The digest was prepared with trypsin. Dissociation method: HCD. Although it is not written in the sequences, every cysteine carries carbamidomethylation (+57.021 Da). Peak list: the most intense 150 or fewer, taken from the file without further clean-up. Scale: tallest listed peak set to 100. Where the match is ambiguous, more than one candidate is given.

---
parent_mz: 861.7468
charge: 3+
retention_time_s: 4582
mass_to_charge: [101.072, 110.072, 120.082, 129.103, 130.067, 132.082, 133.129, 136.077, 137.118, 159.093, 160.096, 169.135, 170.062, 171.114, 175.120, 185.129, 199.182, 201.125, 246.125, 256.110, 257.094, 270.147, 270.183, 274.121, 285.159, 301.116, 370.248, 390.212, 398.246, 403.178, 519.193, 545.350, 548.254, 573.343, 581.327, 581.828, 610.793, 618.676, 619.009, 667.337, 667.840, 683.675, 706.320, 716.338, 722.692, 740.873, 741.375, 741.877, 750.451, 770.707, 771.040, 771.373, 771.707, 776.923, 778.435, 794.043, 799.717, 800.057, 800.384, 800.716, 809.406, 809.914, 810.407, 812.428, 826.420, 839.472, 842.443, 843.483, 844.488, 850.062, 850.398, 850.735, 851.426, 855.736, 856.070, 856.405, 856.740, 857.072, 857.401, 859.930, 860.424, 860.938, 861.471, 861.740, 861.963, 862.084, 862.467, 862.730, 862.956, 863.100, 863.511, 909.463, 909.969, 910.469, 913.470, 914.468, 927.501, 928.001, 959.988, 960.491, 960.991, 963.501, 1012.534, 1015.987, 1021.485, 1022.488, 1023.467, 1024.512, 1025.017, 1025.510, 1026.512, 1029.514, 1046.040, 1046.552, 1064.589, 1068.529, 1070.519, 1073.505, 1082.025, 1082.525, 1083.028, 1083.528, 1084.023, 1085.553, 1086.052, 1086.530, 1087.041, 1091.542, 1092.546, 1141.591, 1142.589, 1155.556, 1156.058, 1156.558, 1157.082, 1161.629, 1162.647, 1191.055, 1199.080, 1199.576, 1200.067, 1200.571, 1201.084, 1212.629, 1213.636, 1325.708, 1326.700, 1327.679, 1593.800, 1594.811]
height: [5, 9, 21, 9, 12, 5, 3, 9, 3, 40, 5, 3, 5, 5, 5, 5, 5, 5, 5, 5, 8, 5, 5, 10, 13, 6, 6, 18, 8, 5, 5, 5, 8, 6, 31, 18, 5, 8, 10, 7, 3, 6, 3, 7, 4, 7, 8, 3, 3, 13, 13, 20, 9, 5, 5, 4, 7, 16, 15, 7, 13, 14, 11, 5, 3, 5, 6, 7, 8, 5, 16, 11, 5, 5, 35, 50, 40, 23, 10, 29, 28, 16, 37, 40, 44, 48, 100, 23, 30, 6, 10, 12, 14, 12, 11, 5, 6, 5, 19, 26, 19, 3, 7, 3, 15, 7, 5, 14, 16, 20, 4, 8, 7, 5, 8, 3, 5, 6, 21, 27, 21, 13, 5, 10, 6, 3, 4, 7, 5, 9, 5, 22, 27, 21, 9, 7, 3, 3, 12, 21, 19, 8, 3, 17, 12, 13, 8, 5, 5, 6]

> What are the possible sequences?
* WSFDETVTHFIYQGRPNDTNR - high

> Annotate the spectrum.
imm(Q)	101.07
imm(H)	110.07
imm(F)	120.08
imm(Y)	136.08
imm(W)	159.09
imm(W) 13C	160.10
y1	175.12
a2	246.13
b2-H2O	256.11
b2	274.12
y3	390.21
b3-H2O	403.18
y10(2+)	610.79
y11(2+)	667.34
y11(2+) 13C	667.84
y6	716.34
y12(2+)	740.87
y12(2+) 13C	741.38
y12(2+) 13C2	741.88
y19(3+)	770.71
y19(3+) 13C	771.04
y19(3+) 13C2	771.37
y19(3+) 13C3	771.71
y20(3+)	799.72
y20(3+) 13C	800.06
y13(2+)	809.41
y13(2+) 13C	809.91
y14-NH3(2+)	851.43
precursor-H2O(3+)	855.74
precursor-NH3(3+)	856.07
precursor-NH3(3+) 13C	856.41
precursor-NH3(3+) 13C2	856.74
precursor-NH3(3+) 13C3	857.07
y14(2+)	859.93
y14(2+) 13C	860.42
precursor(3+)	861.74
y15(2+)	909.46
y15(2+) 13C	909.97
y15(2+) 13C2	910.47
y16(2+)	959.99
y16(2+) 13C	960.49
y16(2+) 13C2	960.99
y17-NH3(2+)	1015.99
y17(2+)	1024.51
y17(2+) 13C	1025.02
y17(2+) 13C2	1025.51
y18-NH3(2+)	1073.51
y18(2+)	1082.03
y18(2+) 13C	1082.53
y18(2+) 13C2	1083.03
y18(2+) 13C3	1083.53
y19(2+)	1155.56
y19(2+) 13C	1156.06
y19(2+) 13C2	1156.56
y20(2+)	1199.08
y20(2+) 13C	1199.58